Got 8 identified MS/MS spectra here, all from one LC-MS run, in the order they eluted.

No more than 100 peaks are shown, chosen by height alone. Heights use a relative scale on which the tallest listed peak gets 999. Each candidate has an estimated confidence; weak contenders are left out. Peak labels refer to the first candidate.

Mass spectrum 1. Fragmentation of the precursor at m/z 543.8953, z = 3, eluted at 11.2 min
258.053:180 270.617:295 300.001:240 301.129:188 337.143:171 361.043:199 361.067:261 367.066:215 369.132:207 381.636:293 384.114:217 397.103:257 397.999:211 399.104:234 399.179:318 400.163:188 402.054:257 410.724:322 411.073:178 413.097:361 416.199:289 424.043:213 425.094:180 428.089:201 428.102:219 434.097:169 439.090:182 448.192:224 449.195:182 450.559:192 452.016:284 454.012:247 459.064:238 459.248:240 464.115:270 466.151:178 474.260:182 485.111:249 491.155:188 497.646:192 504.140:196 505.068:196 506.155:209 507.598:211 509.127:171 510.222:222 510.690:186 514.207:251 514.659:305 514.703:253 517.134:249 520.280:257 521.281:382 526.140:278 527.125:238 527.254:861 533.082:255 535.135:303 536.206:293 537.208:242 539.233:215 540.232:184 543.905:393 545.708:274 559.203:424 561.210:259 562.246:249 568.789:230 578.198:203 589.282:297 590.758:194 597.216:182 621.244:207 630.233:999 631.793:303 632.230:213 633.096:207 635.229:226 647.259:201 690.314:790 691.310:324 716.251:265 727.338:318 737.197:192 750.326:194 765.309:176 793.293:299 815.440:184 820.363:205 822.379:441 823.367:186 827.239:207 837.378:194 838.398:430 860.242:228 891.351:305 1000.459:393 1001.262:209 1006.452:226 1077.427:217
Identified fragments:
* 527.254 = y4
* 690.314 = y5 +Y
* 837.378 = y6 +F
* 1000.459 = y7 +Y
* 399.179 = b3 +HFN
* 559.203 = b4 +C(cam)
* 630.233 = b5 +A
* 793.293 = b6 +Y
* 510.222 = y4-NH3
* 337.143 = y5-NH3++
* 820.363 = y6-NH3
* 765.309 = a6
Rank 1: HFNC(cam)AYFYHNEK
ID confidence: near certain
Precursor error: -11.6 ppm
Order not fixed by the main ion series: H1-N3, H9-K12

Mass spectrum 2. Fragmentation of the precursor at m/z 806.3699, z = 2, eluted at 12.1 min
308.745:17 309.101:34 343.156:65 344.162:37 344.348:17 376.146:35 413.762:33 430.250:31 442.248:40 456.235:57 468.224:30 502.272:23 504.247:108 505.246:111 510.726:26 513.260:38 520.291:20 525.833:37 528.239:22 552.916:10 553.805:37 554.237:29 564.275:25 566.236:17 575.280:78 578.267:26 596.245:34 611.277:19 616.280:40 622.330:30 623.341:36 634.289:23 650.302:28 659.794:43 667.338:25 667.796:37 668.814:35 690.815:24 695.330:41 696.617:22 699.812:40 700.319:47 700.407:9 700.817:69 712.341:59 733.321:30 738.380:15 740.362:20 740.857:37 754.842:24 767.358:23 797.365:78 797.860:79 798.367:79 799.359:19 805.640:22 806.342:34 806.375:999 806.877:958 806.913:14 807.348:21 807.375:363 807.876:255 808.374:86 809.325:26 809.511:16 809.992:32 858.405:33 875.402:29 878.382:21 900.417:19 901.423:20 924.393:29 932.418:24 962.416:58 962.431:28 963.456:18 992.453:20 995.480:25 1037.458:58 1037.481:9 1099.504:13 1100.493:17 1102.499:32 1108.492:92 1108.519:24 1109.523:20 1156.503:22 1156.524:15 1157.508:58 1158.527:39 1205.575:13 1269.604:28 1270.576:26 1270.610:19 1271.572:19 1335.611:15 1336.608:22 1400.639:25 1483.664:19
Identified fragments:
* 504.247 = y4
* 575.280 = y5 +A
* 712.341 = y6 +H
* 875.402 = y7 +Y
* 962.431 = y8 +S
* 1099.504 = y9 +H
* 1156.524 = y10 +G
* 1269.604 = y11 +I
* 699.812 = y12++ +E
* 343.156 = b3 +NVE
* 456.235 = b4 +I
* 513.260 = b5 +G
* 900.417 = b8 +HSY
* 1037.481 = b9 +H
* 1108.519 = b10 +A
* 1205.575 = b11 +P
* 667.796 = b12++ +E
* 733.321 = b13++ +M
* 695.330 = y6-NH3
* 690.815 = y12-H2O++
* 740.362 = y13-H2O++
* 740.857 = y13-NH3++
* 510.726 = b9-NH3++
* 797.365 = p-H2O++
* 806.375 = p++
* 700.319 = y12++ isotope
* 700.817 = y12++ 2nd isotope
* 797.860 = p-H2O++ isotope
* 798.367 = p-H2O++ 2nd isotope
* 806.877 = p++ isotope
* 807.375 = p++ 2nd isotope
* 807.876 = p++ 3rd isotope
* 901.423 = b8 isotope
* 1109.523 = b10 isotope
* 1270.610 = y11 isotope
Rank 1: NVEIGHSYHAPEMK
ID confidence: near certain
Precursor error: -16.0 ppm
Order not fixed by the main ion series: N1-V2

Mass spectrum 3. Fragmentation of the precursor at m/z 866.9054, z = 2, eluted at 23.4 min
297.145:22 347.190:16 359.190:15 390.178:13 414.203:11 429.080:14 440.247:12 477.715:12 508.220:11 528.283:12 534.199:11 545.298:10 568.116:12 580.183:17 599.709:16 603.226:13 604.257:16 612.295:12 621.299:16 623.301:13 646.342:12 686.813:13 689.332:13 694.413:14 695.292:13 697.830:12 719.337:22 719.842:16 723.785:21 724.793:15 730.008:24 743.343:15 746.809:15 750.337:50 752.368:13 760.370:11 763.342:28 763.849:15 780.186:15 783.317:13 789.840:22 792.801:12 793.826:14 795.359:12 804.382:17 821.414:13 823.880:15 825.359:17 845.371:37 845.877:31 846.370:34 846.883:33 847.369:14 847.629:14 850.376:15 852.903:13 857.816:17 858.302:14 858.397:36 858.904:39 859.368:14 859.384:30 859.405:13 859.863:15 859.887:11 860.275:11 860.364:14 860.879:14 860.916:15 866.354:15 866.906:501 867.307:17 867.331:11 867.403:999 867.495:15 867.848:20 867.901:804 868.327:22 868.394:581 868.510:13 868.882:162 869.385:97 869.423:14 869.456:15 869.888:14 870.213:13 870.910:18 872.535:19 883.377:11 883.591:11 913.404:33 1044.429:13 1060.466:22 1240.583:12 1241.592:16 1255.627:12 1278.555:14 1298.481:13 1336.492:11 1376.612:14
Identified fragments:
* 621.299 = y5
* 750.337 = y6 +E
* 913.404 = y7 +Y
* 1060.466 = y8 +F
* 359.190 = b3 +KTE
* 545.298 = b5 +VS
* 1240.583 = b10
* 743.343 = y12-H2O++
* 440.247 = b4-H2O
* 858.397 = p-NH3++
* 866.906 = p++
* 858.904 = p-NH3++ isotope
* 859.405 = p-NH3++ 2nd isotope
* 867.403 = p++ isotope
* 867.901 = p++ 2nd isotope
* 1241.592 = b10 isotope
Rank 1: KTEVSQFYEQMQSK
ID confidence: near certain
Precursor error: -10.1 ppm
Order not fixed by the main ion series: K1-E3, V4-S5, M11-K14

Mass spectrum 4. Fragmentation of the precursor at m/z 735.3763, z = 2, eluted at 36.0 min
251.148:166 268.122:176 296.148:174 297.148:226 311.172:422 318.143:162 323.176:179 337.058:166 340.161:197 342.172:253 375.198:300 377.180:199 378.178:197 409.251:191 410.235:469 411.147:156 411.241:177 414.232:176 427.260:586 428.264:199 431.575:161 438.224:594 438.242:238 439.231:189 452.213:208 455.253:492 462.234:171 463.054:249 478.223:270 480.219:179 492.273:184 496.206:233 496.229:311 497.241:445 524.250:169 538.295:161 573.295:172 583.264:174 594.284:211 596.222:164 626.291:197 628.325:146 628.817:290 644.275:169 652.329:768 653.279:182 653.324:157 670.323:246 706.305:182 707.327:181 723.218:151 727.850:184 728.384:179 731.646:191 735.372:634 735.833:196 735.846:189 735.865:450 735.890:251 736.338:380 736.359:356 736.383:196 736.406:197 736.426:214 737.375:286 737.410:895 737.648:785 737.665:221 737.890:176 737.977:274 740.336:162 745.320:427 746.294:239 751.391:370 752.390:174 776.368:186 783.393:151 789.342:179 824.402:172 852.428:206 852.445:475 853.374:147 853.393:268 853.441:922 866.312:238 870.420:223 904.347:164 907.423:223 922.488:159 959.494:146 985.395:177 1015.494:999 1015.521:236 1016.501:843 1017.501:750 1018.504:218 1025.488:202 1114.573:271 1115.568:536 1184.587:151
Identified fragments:
* 496.229 = y4
* 652.329 = y6 +GV
* 751.391 = y7 +V
* 852.445 = y8 +T
* 1015.521 = y9 +Y
* 1114.573 = y10 +V
* 455.253 = b5
* 478.223 = y4-H2O
* 670.323 = y13-NH3++
* 438.242 = b5-NH3
* 752.390 = y7 isotope
Rank 1: LGANVYTVGVADYK
ID confidence: very likely
Precursor error: -12.3 ppm
Order not fixed by the main ion series: L1-N4, G9-V10, A11-K14

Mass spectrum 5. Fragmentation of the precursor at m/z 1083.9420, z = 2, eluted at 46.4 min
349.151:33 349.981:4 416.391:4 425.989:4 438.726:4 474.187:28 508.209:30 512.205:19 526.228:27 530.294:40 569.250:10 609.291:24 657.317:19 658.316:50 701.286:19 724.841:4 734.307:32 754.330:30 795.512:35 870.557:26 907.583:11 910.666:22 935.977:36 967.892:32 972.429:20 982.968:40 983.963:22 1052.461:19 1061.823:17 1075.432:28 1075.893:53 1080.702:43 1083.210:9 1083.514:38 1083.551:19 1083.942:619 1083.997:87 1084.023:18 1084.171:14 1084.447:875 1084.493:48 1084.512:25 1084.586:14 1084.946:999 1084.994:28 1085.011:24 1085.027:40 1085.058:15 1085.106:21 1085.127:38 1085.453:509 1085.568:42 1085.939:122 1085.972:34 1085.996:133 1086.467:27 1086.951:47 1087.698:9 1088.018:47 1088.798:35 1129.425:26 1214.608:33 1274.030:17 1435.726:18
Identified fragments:
* 609.291 = y5
* 1129.425 = y9
* 512.205 = b4
* 754.330 = b6 +IE
* 1075.432 = p-NH3++
* 1083.942 = p++
Rank 1: SFNYIEFHC(cam)NMDGYVDR
ID confidence: very likely
Precursor error: -11.1 ppm
Order not fixed by the main ion series: S1-Y4, I5-E6, F7-H8, C9-D12, G13-R17

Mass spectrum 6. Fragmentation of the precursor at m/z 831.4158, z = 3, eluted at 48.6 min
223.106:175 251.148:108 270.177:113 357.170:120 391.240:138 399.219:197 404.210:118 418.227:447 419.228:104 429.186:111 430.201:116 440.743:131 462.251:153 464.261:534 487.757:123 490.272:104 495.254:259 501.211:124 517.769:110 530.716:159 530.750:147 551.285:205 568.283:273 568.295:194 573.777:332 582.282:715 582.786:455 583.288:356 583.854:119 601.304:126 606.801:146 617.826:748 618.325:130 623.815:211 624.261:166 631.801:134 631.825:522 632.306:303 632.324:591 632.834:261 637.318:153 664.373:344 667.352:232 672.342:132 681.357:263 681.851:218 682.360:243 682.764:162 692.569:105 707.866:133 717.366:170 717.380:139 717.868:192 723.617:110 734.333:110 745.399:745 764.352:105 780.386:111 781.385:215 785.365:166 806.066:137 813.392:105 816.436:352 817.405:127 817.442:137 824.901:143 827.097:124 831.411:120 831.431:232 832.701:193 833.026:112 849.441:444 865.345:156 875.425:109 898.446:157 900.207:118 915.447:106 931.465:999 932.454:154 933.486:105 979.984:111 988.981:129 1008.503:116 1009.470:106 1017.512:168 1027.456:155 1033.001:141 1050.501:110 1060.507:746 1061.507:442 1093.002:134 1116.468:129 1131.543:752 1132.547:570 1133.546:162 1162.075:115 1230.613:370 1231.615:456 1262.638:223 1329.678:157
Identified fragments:
* 418.227 = y4
* 632.324 = y6 +DV
* 745.399 = y7 +L
* 816.436 = y8 +A
* 931.465 = y9 +D
* 1060.507 = y10 +E
* 530.750 = y10++
* 1131.543 = y11 +A
* 1230.613 = y12 +V
* 1329.678 = y13 +V
* 251.148 = b2 +LH
* 464.261 = b4 +NV
* 551.285 = b5 +S
* 664.373 = b6 +L
* 849.441 = b8 +GQ
* 517.769 = b10++ +GQ
* 582.282 = b11++ +E
* 1262.638 = b12 +V
* 631.825 = b12++
* 681.357 = b13++ +V
* 781.385 = b15++ +AE
* 606.801 = y12-H2O++
* 813.392 = y16-H2O++
* 1017.512 = b10-NH3
* 573.777 = b11-NH3++
* 672.342 = b13-H2O++
* 707.866 = b14-H2O++
* 270.177 = int. VVA
* 399.219 = int. EVVA
* 419.228 = y4 isotope
* 582.786 = b11++ isotope
* 583.288 = b11++ 2nd isotope
* 817.442 = y8 isotope
* 1061.507 = y10 isotope
* 1132.547 = y11 isotope
* 1133.546 = y11 2nd isotope
* 1231.615 = y12 isotope
Rank 1: LHNVSLGQGQEVVAEDALDVAAEK
ID confidence: near certain
Precursor error: -12.0 ppm
Order not fixed by the main ion series: L1-H2, N3-V4, G7-Q8, G9-Q10, D19-V20, A21-K24

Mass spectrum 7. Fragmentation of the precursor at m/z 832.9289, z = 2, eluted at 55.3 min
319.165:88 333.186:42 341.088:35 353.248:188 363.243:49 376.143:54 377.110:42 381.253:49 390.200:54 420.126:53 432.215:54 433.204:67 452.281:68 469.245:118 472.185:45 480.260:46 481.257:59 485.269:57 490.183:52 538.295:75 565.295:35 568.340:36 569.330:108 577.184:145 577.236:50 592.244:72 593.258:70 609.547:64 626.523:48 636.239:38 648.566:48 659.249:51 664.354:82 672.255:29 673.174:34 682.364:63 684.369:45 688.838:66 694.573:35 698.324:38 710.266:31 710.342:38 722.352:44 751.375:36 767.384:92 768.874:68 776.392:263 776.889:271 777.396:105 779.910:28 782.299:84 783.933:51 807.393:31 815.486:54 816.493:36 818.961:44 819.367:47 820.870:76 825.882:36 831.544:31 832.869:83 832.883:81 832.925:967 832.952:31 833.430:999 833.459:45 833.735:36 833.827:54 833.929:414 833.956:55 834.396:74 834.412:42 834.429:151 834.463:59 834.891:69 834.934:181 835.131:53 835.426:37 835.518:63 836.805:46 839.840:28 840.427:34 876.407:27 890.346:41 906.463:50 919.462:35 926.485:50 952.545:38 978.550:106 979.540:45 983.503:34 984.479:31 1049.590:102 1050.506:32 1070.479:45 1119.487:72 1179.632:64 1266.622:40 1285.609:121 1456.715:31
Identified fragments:
* 538.295 = y4
* 926.485 = y7 +TWT
* 983.503 = y8 +G
* 776.392 = y14++
* 381.253 = b4
* 452.281 = b5 +A
* 682.364 = b7 +ET
* 1266.622 = y11-H2O
* 767.384 = y14-H2O++
* 363.243 = b4-H2O
* 664.354 = b7-H2O
* 776.889 = y14++ isotope
* 777.396 = y14++ 2nd isotope
Rank 1: IPGIAETGTWTYSLR
ID confidence: very likely
Precursor error: -8.2 ppm
Order not fixed by the main ion series: P2-I4, E6-T7, T9-T11, Y12-R15

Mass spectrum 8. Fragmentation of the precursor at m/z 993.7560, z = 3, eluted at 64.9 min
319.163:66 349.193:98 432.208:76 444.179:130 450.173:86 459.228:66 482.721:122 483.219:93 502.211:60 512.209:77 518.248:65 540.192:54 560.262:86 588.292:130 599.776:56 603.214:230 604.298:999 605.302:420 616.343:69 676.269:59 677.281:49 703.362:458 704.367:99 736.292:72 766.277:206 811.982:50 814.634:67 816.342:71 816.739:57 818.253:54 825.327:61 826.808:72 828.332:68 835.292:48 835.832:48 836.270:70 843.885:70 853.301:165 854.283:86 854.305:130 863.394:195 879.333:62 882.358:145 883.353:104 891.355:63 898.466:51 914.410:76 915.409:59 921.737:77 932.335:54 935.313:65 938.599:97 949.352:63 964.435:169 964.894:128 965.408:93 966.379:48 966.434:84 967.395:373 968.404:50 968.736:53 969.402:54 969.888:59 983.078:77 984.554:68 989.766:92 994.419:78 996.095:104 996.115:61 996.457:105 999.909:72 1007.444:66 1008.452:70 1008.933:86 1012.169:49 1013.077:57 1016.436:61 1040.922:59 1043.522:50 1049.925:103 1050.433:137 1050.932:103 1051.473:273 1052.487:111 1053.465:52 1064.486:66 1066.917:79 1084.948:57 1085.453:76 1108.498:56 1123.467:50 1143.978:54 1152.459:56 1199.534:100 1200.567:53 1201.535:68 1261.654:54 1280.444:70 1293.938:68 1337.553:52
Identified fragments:
* 604.298 = y6
* 703.362 = y7 +V
* 863.394 = y8 +C(cam)
* 432.208 = y8++
* 964.435 = y9 +T
* 482.721 = y9++
* 1051.473 = y10 +S
* 599.776 = y11++ +F
* 914.410 = y17++
* 1007.444 = y18++ +W
* 603.214 = b5
* 766.277 = b6 +Y
* 853.301 = b7 +S
* 966.379 = b8 +I
* 1152.459 = b9 +W
* 1337.553 = b11 +QG
* 835.292 = b7-H2O
* 836.270 = b7-NH3
* 949.352 = b8-NH3
* 483.219 = y9++ isotope
* 605.302 = y6 isotope
* 704.367 = y7 isotope
* 854.305 = b7 isotope
Rank 1: QANC(cam)EYSIWQGDESLFSTC(cam)VPSTSGR
ID confidence: very likely
Precursor error: -11.7 ppm
Order not fixed by the main ion series: Q1-E5, Q10-G11, D12-L15, P21-R26

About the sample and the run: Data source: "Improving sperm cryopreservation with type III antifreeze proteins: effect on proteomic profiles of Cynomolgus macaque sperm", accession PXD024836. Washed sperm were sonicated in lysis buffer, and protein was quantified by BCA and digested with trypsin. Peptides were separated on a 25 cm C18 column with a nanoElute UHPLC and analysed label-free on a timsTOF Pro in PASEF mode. Sample details: organism: Macaca fascicularis; material: sperm. Digested with trypsin. Mass spectrometer used: timsTOF Pro.